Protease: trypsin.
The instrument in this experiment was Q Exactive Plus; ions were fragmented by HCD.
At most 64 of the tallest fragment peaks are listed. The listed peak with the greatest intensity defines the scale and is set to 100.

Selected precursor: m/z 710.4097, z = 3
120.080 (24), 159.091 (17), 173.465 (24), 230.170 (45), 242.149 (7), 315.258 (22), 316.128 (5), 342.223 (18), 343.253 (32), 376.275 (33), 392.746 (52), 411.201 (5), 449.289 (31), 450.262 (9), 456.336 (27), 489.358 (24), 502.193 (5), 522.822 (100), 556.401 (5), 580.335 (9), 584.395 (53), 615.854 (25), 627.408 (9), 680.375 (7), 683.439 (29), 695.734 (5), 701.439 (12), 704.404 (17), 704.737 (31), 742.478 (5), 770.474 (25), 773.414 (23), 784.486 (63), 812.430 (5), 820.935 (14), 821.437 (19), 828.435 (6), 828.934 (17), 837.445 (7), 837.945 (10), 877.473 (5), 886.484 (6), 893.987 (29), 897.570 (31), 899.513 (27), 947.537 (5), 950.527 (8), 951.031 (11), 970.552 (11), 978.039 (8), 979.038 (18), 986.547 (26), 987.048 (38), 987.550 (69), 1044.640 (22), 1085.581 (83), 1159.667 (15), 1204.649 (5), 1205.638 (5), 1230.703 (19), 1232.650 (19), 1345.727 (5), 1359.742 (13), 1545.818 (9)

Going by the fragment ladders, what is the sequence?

The precursor ion at m/z 710.4097 carries charge 3+, so its neutral mass is 2128.207 Da.

y series (read from the C-terminus; start 19.018, water plus a proton):
y1 376.275: +357.257 = K(+229.16)
y2 489.358: +113.083 = L/I
y3 683.439: +194.081 = H(+57.02)
y4 784.486: +101.047 = T
y5 897.570: +113.084 = L/I
y6 1044.640: +147.070 = F
y7 1159.667: +115.027 = D
y8 1230.703: +71.036 = A
y9 1359.742: +129.039 = E
y10 1545.818: +186.076 = W
What remains between the final y ion and the whole peptide (MH+)? 583.40 = a gap, left open

Here is the b series, read from the N-terminus and starting from a proton (1.007):
b1 343.253: +342.246 = L/I with the terminal +229.16
b2 456.336: +113.083 = L/I
b3 584.395: +128.059 = Q
b4 770.474: +186.079 = W
b5 899.513: +129.039 = E
b6 970.552: +71.039 = A
b7 1085.581: +115.029 = D
b8 1232.650: +147.069 = F
b9 1345.727: +113.077 = L/I

Matched peptide: [TMT6plex]-ILQWEADFLTH[Carbamidomethyl]LK[TMT6plex]. Calculated mass: 2128.209 Da. The masses do not tell L from I, so that choice is not read from the ladders.

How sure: 90%
What each peak is:
y6++	522.822
b7+	1085.581
y4+	784.486
b3+	584.395
y4++	392.746
intact tag	230.170
y1+	376.275
b1+	343.253
y5+	897.570
p-NH3+++	704.737
y5++	449.289
y12++	893.987
y3+	683.439
b5+	899.513
b2+	456.336
b4+	770.474
y8++	615.854
y2+	489.358
immonium F	120.080
y10++	773.414
a1+	315.258
y6+	1044.640
b11++ iso1	821.437
b8+	1232.650
y8+	1230.703
y3++	342.223
p-H2O+++	704.404
immonium W	159.091
y11-NH3++	828.934
y7+	1159.667
b11++	820.935
y9+	1359.742
b6+	970.552
y11++ iso1	837.945
y7++	580.335
y10+	1545.818
internal LQ	242.149
y11++	837.445
y9++	680.375
y11-H2O++	828.435
b9+	1345.727
b12++	877.473
a8+	1204.649
internal WE	316.128
a4+	742.478
internal WEAD	502.193
a3+	556.401